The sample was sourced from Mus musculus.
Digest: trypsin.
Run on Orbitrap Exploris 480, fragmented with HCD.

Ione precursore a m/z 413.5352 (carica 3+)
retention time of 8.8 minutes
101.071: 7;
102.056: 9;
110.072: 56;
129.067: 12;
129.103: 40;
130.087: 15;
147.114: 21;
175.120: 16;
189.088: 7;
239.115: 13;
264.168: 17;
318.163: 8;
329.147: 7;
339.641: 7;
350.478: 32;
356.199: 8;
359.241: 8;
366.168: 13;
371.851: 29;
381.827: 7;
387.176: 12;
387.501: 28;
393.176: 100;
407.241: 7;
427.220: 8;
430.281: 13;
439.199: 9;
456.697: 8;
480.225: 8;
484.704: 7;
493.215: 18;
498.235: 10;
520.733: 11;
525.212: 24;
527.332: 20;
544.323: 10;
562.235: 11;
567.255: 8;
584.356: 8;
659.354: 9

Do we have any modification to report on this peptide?
No.

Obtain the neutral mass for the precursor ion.
Mass (neutral) 1237.584 Da, computed as (m/z − 1.00728) × 3.

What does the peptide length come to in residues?
12 amino acid residues.

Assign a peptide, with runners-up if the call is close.
1) QQEGHDGGAALR [0.99]

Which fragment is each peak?
175.12 = y1, 359.24 = y3, 430.28 = y4, 544.32 = y6, 659.35 = y7, 427.22 = y9(2+), 239.12 = b2-H2O, 562.24 = b5-H2O, 101.07 = a1, 102.06 = immonium E, 110.07 = immonium H

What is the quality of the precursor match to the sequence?
Calculated m/z: 413.5339; error: +3.1 ppm.

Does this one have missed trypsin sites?
No.

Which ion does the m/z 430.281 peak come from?
m/z 430.281 is y4: the last 4 residues (AALR), charge 1+.

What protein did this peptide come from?
Leiomodin-2 (Lmod2, Q3UHZ5), residues 372 to 383.